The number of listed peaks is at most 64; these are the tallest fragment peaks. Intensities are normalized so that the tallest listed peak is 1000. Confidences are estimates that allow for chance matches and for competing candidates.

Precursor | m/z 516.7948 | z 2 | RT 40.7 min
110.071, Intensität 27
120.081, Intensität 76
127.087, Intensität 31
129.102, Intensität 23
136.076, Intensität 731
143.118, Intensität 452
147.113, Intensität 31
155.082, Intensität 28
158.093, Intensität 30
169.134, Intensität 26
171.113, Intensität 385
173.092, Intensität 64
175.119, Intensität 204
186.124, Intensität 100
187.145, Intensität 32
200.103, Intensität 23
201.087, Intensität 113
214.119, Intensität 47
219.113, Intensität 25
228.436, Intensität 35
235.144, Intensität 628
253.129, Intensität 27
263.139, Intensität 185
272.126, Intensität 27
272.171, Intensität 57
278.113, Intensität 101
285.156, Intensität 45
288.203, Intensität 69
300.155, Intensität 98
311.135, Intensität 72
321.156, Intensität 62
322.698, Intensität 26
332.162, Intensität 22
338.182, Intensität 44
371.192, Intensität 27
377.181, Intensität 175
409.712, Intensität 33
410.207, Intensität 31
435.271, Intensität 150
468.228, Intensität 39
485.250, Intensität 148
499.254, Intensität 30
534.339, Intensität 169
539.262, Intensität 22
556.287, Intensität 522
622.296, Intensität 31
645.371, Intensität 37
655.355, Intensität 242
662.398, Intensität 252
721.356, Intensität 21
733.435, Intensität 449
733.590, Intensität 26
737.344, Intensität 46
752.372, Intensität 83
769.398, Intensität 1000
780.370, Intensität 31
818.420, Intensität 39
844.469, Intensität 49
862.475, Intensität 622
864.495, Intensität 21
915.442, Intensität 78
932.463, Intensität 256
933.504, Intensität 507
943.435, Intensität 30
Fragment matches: y1+ +R = 175.119, y2+ +L = 288.203, y3+ +F = 435.271, y4+ +V = 534.339, y5+ +Q = 662.398, y6+ +A = 733.435, y7+ +E = 862.475, b2+ +VA = 171.113, b3+ +E = 300.155, b4+ +A = 371.192, b5+ +Q = 499.254, y1-NH3+ = 158.093, y5-NH3+ = 645.371, y7-H2O+ = 844.469, a2+ = 143.118, internal-AEA = 272.126, immonium F = 120.081
Putative IDs: {"VAEAQVFLR": 0.99}
PTMs: none; Molecular formula: C47H77N13O13; Precursor error: -1.3 ppm; Neutral mass: 1031.575 Da; Stretches of unproven order: V1-A2
Probably co-isolated: VYNVAFYR [z=2] - b2+ = 263.139, y2+ = 338.182, b3+ = 377.181, y3+ = 485.250, y4+ = 556.287, y5+ = 655.355, y6+ = 769.398, y7+ = 932.463

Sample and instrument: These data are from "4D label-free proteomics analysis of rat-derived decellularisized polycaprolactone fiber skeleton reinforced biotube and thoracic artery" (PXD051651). The specimen is from Rattus norvegicus. Decellularized scaffolds trypsin-digested; peptides separated on EASY-nLC 1000 nano-UHPLC, NSI ionization, analysed label-free (4D) on Orbitrap Exploris 480. The sample: material: decellularized polycaprolactone fiber reinforced biotube. Protein digestion was performed with trypsin. Method used for fragmentation: HCD.